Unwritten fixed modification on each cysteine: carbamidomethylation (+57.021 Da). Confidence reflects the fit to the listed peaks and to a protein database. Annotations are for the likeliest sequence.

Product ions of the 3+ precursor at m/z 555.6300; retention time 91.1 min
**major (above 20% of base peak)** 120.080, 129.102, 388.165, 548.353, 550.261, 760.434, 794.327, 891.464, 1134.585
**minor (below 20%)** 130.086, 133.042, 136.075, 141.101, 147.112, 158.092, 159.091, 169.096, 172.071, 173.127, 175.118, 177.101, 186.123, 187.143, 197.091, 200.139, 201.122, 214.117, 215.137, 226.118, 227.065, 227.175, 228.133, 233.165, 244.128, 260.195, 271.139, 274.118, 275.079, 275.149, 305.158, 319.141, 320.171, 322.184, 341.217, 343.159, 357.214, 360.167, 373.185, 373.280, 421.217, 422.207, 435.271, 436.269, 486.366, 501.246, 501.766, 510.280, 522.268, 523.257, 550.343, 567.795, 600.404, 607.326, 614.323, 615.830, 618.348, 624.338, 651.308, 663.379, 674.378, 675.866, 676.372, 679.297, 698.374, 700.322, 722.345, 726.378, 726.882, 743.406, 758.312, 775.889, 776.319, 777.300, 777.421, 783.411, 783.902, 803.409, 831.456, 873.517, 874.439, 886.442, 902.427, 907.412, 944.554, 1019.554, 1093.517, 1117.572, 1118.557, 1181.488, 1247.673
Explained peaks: 175.118 is y1 +R; 322.184 is y2 +F; 435.271 is y3 +L; 548.353 is y4 +L; 663.379 is y5 +D; 777.421 is y6 +N; 891.464 is y7 +N; 1019.554 is y8 +K; 510.280 is y8^2+; 1134.585 is y9 +D; 567.795 is y9^2+; 1247.673 is y10 +I; 624.338 is y10^2+; 726.378 is y12^2+ +GF; 783.411 is y13^2+ +N; 214.117 is b2 +VN; 271.139 is b3 +G; 158.092 is y1-NH3; 305.158 is y2-NH3; 874.439 is y7-NH3; 501.766 is y8-NH3^2+; 615.830 is y10-NH3^2+; 197.091 is b2-NH3; 550.261 is b10-H2O^2+; 186.123 is a2; 319.141 is internal NGF; 343.159 is internal NDL; 357.214 is internal IDK; 120.080 is Imm-F; 726.882 is y12^2+ isotope
Sequence: VNGFIDKNNDLLFR - very strong, 99%
Modified residues: none
Formula: C75H117N21O22
Calculated monoisotopic mass: 1663.8682 Da
Mass error: -0.0 ppm
Bond coverage: 13 of 13
Protein: MYO1 (MEDL_47296, A0A8S3TTT4)
Precursor neutral mass: 1663.868 Da
Order not shown by the fragments: none

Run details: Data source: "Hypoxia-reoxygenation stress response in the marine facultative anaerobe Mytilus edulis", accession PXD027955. The sample originates from Mytilus edulis. Sample conditions: material: digestive gland mitochondria; extract: phosphoprotein enrichment; treatment: normoxic control. The peptides result from digestion with trypsin. MS used: Q Exactive.